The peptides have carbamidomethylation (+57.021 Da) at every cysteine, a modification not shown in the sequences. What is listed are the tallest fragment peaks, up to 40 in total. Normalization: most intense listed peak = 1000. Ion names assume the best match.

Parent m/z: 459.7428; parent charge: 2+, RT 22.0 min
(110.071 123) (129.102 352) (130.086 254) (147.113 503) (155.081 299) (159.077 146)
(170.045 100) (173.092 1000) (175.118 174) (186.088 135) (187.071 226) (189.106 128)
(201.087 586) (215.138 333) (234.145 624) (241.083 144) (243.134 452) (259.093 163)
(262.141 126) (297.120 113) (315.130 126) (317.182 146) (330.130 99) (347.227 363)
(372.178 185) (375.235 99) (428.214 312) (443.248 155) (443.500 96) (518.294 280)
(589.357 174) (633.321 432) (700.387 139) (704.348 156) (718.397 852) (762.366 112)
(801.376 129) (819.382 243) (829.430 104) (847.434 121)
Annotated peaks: y1 at 147.113; y2 at 234.145; y3 at 347.227; y5 at 589.357; y6 at 718.397; y7 at 847.434; b2 at 201.087; b3 at 330.130; y1-H2O at 129.102; y1-NH3 at 130.086; y6-H2O at 700.387; y7-H2O at 829.430; a2 at 173.092; int. EL-CO at 215.138; int. EE-H2O at 241.083; int. EL at 243.134; int. EE at 259.093; int. EEL at 372.178; int. ELLS at 443.248
Candidates: {"AEEELLSK": "99%"}
PTMs: none | Elemental formula: C39H67N9O16 | Mass error: +0.5 ppm | Explained intensity: 64% | Bond coverage: 6 of 7 | From protein: MAP7 domain-containing protein 2 (Map7d2, A2AG50) | Location: 525-532 | Protein's organism: Mus musculus | Order not shown by the fragments: E4-L5

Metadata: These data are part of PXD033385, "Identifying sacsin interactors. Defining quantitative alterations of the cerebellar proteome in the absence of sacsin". Species in the dataset: Homo sapiens and Mus musculus. Peptides were produced with trypsin as the protease. Fragmentation was done with HCD.